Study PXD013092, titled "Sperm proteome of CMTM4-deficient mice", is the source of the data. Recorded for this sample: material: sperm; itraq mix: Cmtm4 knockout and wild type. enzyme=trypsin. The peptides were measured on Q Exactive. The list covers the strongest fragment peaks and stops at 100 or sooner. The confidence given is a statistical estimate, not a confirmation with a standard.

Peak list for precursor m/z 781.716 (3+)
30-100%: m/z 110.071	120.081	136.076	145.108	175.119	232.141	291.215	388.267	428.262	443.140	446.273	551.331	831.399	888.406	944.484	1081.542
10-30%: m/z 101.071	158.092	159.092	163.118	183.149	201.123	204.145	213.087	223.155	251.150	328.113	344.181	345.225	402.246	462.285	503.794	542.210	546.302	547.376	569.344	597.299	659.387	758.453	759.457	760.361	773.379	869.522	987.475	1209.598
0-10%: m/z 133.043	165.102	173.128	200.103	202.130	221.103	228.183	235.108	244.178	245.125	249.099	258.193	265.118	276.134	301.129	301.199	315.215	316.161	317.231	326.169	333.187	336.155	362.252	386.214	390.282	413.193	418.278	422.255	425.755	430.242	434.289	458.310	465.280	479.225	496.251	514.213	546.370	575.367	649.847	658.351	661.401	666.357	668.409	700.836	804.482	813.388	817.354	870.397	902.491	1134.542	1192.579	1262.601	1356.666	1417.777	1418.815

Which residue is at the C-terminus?
R (arginine).

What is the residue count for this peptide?
19 amino acid residues.

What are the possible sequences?
1. [+144.1021]-SLTPDDDVFQHLAYTYASR, 99%

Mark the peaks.
mz,ion
101.07,Q immonium
110.07,H immonium
120.08,F immonium
136.08,Y immonium
145.11,tag ion
158.09,y(1)-NH3
175.12,y(1)
204.15,a(1)
213.09,int. PD
223.16,int. HL-CO
232.14,b(1)
235.11,int. AY
245.13,y(2)-NH3
251.15,int. HL
265.12,int. YT
276.13,int. FQ
316.16,y(3)-NH3
317.23,a(2)
328.11,int. PDD
333.19,y(3)
336.16,int. AYT
345.23,b(2)
413.19,int. FQH
418.28,a(3)
428.26,b(3)-H2O
443.14,int. PDDD
446.27,b(3)
479.23,y(4)-NH3
496.25,y(4)
542.21,int. PDDDV
597.30,y(5)
658.35,b(5)
760.36,y(6)
773.38,b(6)
813.39,y(7)-H2O
831.40,y(7)
870.40,b(7)-H2O
888.41,b(7)
944.48,y(8)
987.48,b(8)
1081.54,y(9)
1134.54,b(9)
1192.58,y(10)-NH3
1209.60,y(10)
1262.60,b(10)
1356.67,y(11)

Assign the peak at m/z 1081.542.
That's y(9) at m/z 1081.542, in other words the last 9 residues (HLAYTYASR), charge 1+.

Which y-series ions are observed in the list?
y1, y3, y4, y5, y6, y7, y8, y9, y10 and y11.